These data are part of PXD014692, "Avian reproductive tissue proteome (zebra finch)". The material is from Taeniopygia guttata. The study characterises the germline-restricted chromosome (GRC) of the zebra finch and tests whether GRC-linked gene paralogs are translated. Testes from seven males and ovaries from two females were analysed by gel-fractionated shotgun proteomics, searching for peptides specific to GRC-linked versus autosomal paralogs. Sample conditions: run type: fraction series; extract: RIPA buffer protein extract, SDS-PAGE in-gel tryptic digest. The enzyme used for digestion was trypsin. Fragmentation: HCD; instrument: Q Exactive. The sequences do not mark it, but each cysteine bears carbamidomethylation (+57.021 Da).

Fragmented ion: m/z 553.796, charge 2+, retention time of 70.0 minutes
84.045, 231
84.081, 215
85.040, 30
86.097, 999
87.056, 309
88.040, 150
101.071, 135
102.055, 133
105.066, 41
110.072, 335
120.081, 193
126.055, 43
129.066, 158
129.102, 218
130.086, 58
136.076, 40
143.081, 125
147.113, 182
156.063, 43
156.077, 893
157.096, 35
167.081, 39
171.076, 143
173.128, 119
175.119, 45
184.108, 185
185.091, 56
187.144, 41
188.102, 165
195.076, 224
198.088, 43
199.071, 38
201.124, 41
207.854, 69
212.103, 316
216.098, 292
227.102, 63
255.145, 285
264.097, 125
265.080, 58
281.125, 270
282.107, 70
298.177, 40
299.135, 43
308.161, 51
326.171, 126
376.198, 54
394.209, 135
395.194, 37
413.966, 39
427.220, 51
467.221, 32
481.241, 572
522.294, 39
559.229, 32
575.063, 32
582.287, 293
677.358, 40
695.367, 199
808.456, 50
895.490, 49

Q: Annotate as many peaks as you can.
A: 86.097 (L/I immonium); 156.077 (y1); 481.241 (y4); 110.072 (H immonium); 212.103 (b2); 87.056 (a1); 582.287 (y5); 255.145 (y2); 281.125 (b3-H2O); 84.045 (E-H2O immonium); 195.076 (b2-NH3); 695.367 (y6); 184.108 (a2); 394.209 (b4-H2O); 102.055 (E immonium); 326.171 (internal PEV); 173.128 (internal SL-CO); 282.107 (b3-NH3); 227.102 (internal PE); 185.091 (internal PS); 427.220 (internal TPEV); 308.161 (internal PEV-H2O); 808.456 (y7); 895.490 (y8); 299.135 (b3); 201.124 (internal SL); 298.177 (internal PSL); 677.358 (y6-H2O); 167.081 (internal PS-H2O); 395.194 (b4-NH3); 157.096 (internal PS-CO)

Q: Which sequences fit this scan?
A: NPSLLTPEVH (prob. 99%)

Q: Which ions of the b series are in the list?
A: b2 and b3.

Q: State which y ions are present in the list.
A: y1, y2, y4, y5, y6, y7 and y8.

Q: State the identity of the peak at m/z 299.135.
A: m/z 299.135 is assigned as b3, that is, the first 3 residues (NPS), charge 1+.